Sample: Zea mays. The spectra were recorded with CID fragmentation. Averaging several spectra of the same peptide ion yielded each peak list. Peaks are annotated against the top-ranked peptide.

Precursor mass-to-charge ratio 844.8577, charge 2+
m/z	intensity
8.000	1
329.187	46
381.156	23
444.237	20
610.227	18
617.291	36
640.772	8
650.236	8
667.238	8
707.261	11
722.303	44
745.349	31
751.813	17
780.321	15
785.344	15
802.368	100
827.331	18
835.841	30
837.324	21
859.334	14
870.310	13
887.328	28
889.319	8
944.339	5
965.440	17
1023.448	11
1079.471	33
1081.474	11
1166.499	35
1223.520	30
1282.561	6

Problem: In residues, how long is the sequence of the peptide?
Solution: 20 residues.

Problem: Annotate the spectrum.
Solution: y3 +PGR 329.187, y7 617.291, y9 +GA 745.349, y10 +G 802.368, y11 +Y 965.440, y13 +GG 1079.471, y14 +S 1166.499, y15 +G 1223.520, y16^2 +G 640.772, y17^2 +Y 722.303, b7 610.227, b8 +G 667.238, b10 +GY 887.328, b11 +G 944.339, y10-NH3 785.344, a10 859.334, prec-H2O^2 835.841

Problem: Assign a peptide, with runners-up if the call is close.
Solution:
#1 MGGYGGSGGYGGASSGGPGR: 99%

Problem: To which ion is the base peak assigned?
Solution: The m/z 802.368 peak is y10, meaning the last 10 residues (GGASSGGPGR), charge 1+.

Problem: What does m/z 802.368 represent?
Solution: m/z 802.368 represents y10, namely the last 10 residues (GGASSGGPGR), charge 1+.

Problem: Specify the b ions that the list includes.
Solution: b7, b8, b10 and b11.

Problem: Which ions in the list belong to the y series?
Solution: y3, y7, y9, y10, y11, y13, y14, y15, y16 and y17.